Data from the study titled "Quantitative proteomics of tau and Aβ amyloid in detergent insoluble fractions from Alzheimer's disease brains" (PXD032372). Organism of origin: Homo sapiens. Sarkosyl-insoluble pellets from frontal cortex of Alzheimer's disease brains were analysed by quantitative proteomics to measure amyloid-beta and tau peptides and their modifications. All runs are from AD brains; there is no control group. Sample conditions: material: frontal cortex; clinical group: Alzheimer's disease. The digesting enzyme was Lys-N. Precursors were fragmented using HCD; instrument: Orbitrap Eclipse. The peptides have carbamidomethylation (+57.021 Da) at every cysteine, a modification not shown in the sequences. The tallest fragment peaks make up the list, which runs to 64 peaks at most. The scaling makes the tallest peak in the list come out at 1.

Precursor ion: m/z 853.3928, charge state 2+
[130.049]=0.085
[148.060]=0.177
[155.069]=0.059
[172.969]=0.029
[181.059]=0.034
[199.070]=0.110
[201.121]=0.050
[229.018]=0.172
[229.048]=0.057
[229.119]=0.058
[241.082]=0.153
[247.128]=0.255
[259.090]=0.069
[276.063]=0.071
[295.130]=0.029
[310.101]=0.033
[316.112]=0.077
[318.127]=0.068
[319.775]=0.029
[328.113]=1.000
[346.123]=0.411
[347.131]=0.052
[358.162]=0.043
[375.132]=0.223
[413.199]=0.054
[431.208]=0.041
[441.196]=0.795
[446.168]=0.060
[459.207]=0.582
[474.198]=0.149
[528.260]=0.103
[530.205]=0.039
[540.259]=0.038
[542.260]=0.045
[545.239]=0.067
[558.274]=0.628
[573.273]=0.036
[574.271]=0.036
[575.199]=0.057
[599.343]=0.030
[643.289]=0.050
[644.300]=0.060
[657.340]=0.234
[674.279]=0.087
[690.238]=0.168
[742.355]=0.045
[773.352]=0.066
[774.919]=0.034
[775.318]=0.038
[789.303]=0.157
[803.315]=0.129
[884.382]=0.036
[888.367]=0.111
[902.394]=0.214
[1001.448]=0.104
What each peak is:
328.113: b3-H2O
441.196: b4-H2O
558.274: b5
459.207: b4
346.123: b3
247.128: y2
657.340: b6
375.132: internal-VCD
148.060: y1
241.082: b2-H2O
474.198: internal-VVCD
130.049: b1
316.112: internal-AED
276.063: internal-CD
259.090: b2
318.127: a3
446.168: internal-CDVA
229.119: y2-H2O
201.121: internal-SL
540.259: b5-H2O
Assignment: [Acetyl]-SESLVVCDVAEDLVE
Confidence: firm
Molecular formula: C71H116N16O30S; Precursor error: -3.1 ppm; Backbone bonds with an ion: 8 of 14; Species: Homo sapiens; Stretches of unproven order: C7-L13